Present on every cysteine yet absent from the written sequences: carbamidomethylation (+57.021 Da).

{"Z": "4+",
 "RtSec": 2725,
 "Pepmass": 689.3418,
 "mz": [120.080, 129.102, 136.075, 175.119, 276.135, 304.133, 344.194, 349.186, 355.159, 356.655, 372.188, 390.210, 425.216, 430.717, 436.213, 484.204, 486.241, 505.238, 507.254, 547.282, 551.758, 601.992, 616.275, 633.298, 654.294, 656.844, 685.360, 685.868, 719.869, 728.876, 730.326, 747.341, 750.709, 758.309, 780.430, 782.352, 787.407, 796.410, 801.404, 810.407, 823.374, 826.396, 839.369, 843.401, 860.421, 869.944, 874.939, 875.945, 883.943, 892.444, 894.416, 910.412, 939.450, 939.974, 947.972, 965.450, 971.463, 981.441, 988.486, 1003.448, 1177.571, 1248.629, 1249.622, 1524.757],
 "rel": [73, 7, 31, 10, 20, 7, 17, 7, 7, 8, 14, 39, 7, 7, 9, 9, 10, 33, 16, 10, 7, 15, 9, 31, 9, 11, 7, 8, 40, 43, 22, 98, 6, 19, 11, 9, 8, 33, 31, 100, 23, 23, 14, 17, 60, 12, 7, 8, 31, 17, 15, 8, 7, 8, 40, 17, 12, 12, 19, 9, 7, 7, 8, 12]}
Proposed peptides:
#1 AGSGVAKIRIEDDGSYFQINQDGGTR (high)
Elemental formula: C116H184N36O42
Theoretical neutral mass: 2753.3369 Da
Mass error: +0.4 ppm
Explained intensity: 66%
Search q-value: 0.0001
From protein: Cytosolic iron-sulfur assembly component 3 (CIAO3, Q9H6Q4)
Protein's organism: Homo sapiens
Order not fixed by the main ion series: A1-V5, A6-D13, G23-T25
Peak labels: imm F = 120.080, imm Y = 136.075, y1 = 175.119, FQ internal = 276.135, a5 = 344.194, b5 = 372.188, y4 = 390.210, b6-H2O = 425.216, y8++ = 430.717, y5 = 505.238, y6-NH3 = 616.275, y6 = 633.298, b13++ = 656.844, b14++ = 685.360, b14++ isotope = 685.868, b15-H2O++ = 719.869, b15++ = 728.876, y7 = 747.341, b21+++ = 750.709, b16-H2O++ = 801.404, b16++ = 810.407, y8-NH3 = 843.401, y8 = 860.421, b17-H2O++ = 874.939, b17++ = 883.943, b18-NH3++ = 939.450, b18++ = 947.972, y9-NH3 = 971.463, y9 = 988.486

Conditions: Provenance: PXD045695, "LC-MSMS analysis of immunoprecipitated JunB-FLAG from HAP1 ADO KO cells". The sample was taken from Homo sapiens. Peptides were generated by digestion with trypsin. The mass spectrometer used was Orbitrap Eclipse, with HCD as the fragmentation method.